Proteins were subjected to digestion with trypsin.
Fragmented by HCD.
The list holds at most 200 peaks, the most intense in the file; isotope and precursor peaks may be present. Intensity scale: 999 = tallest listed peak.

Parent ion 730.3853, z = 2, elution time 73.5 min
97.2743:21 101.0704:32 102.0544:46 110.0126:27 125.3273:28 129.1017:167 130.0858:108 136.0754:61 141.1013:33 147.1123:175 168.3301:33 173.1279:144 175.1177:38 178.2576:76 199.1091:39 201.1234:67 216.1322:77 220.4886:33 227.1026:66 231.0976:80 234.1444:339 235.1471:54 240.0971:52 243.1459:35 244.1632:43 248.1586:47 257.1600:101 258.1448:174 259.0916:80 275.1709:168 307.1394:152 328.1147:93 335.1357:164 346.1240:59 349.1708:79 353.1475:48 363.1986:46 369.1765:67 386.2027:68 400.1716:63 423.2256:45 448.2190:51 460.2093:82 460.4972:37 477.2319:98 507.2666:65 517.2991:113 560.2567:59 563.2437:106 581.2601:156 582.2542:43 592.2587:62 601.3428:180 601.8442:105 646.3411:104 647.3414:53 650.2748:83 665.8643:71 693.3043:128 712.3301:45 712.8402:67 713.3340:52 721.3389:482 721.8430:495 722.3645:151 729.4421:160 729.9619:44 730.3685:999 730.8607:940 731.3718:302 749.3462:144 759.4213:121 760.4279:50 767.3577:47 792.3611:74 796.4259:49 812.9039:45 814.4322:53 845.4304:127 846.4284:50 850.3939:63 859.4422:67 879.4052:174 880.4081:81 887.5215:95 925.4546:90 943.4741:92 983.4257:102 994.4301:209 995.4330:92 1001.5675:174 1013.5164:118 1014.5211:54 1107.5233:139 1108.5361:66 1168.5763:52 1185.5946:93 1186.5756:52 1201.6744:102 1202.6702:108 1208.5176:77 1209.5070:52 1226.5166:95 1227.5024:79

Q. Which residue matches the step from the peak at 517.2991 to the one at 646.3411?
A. The observed gap, 129.0420, agrees with the residue mass of glutamate (E), 129.0426.

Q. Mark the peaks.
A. 147.11 y(1) | 275.17 y(2) | 517.30 y(4) | 646.34 y(5) | 759.42 y(6) | 887.52 y(7) | 1001.57 y(8) | 1201.67 y(10) | 601.34 y(10)++ | 665.86 y(11)++ | 259.09 b(2) | 346.12 b(3) | 814.43 b(7) | 943.47 b(8) | 1185.59 b(10) | 129.10 y(1)-H2O | 130.09 y(1)-NH3 | 257.16 y(2)-H2O | 258.14 y(2)-NH3 | 386.20 y(3)-H2O | 328.11 b(3)-H2O | 796.43 b(7)-H2O | 925.45 b(8)-H2O | 1168.58 b(10)-NH3 | 102.05 a(1) | 231.10 a(2) | 101.07 imm. Q | 601.84 y(10)++ isotope | 647.34 y(5) isotope | 760.43 y(6) isotope | 1202.67 y(10) isotope

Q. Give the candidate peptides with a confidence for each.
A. EESLNKLELEQK
Confidence: confident, 99%

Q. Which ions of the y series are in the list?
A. y1, y2, y4, y5, y6, y7, y8, y10 and y11.

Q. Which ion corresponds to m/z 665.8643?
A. The peak at m/z 665.8643 belongs to y(11)++, i.e. the last 11 residues (ESLNKLELEQK), charge 2+.

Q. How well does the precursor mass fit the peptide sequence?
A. Calculated m/z: 730.3856; error: -0.4 ppm.

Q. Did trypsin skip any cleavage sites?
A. Missed after K6; count 1.